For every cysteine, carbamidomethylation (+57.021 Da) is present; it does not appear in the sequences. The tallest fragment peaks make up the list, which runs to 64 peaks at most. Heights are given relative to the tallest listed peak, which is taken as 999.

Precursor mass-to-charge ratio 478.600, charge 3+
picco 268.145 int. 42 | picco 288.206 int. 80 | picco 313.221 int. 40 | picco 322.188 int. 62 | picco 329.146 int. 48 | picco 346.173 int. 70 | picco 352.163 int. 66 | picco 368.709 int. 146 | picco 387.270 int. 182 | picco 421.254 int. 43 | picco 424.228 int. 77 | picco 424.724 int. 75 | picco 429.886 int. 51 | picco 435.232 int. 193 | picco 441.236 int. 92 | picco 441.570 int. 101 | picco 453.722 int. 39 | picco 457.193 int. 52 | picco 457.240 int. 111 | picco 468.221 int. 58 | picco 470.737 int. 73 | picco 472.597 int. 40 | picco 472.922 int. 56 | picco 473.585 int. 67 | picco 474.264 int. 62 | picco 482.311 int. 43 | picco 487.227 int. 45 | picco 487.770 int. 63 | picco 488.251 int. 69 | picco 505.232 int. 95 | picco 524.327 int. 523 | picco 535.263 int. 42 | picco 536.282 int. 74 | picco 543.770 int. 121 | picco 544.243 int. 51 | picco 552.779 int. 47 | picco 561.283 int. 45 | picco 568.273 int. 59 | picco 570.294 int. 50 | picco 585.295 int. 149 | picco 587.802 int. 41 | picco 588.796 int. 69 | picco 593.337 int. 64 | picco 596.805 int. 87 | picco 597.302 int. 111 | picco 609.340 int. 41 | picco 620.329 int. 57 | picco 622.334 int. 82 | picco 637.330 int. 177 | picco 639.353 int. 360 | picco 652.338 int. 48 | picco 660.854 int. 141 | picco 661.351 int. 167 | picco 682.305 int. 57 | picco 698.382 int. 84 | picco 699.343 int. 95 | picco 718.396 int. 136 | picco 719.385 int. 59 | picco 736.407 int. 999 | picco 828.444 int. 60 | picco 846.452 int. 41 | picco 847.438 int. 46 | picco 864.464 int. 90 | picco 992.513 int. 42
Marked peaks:
  288.206 y2
  387.270 y3
  524.327 y4
  639.353 y5
  736.407 y6
  368.709 y6++
  864.464 y7
  992.513 y8
  561.283 y9++
  596.805 y10++
  660.854 y11++
  313.221 b3
  698.382 b6
  622.334 y5-NH3
  719.385 y6-NH3
  847.438 y7-NH3
  424.228 y7-NH3++
  488.251 y8-NH3++
  552.779 y9-NH3++
  587.802 y10-H2O++
  652.338 y11-NH3++
  472.597 prec-H2O+++
  472.922 prec-NH3+++
  329.146 int. AEQ
  352.163 int. N(deam)HV
  457.240 int. KAEQ
  597.302 y10++ 13C
  661.351 y11++ 13C
Shortlist: {"IKAEQQPN(deam)HVLR": 0.99}
PTMs: deamidation on N8
Monoisotopic mass: 1432.7787 Da
Share of listed intensity explained: 59%
Backbone bonds with an ion: 10 of 11
Neutral mass: 1432.778 Da
Order not fixed by the main ion series: L11-R12

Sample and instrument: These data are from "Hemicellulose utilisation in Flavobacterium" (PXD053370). Derived from Flavobacterium sp. F52. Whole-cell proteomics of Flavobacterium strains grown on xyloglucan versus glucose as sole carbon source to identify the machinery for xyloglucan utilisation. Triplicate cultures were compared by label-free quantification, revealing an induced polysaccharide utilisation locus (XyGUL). Sample details: strain: DSM2064 (UW101); material: whole cells; medium: minimal A medium with xyloglucan. Enzyme used for proteolysis: trypsin. Spectrometer: Orbitrap Fusion.